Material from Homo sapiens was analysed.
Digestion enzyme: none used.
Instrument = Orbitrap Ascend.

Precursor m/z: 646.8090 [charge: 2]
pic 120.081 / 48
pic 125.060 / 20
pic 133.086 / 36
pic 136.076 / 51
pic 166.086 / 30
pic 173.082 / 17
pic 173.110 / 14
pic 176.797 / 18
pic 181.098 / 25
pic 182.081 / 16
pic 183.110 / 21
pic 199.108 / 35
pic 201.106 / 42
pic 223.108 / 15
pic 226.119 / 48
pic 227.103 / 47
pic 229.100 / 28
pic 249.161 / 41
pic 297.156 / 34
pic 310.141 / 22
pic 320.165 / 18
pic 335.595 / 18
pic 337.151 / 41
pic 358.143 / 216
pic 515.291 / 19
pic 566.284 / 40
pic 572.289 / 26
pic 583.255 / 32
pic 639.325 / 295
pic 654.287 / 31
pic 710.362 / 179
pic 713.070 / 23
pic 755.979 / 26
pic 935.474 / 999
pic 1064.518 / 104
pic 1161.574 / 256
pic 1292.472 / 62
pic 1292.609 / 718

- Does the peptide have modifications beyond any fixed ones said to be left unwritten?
  Nope.

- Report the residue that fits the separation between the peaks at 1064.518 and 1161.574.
  The spacing of 97.056 matches proline (P), whose residue mass is 97.053.

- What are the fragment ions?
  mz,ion
166.086,y1
639.325,y5
320.165,y5++
710.362,y6
935.474,y8
1064.518,y9
1161.574,y10
229.100,b2
358.143,b3
583.255,b5
654.287,b6
201.106,a2
1292.609,precursor
199.108,int(PE-CO)
226.119,int(PQ)
227.103,int(PE)
297.156,int(PQA)
120.081,imm. F
136.076,imm. Y

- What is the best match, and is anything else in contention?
  MPEPQAPGRYF
Estimated probability: 0.99

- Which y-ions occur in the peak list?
  y1, y5, y6, y8, y9 and y10.

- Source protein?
  Immunoglobulin heavy constant mu (IGHM, P01871), residues 383 to 393; number of other genes with the same peptide: 1.

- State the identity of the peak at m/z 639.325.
  The peak at m/z 639.325 comes from y5, that is, the last 5 residues (PGRYF), charge 1+.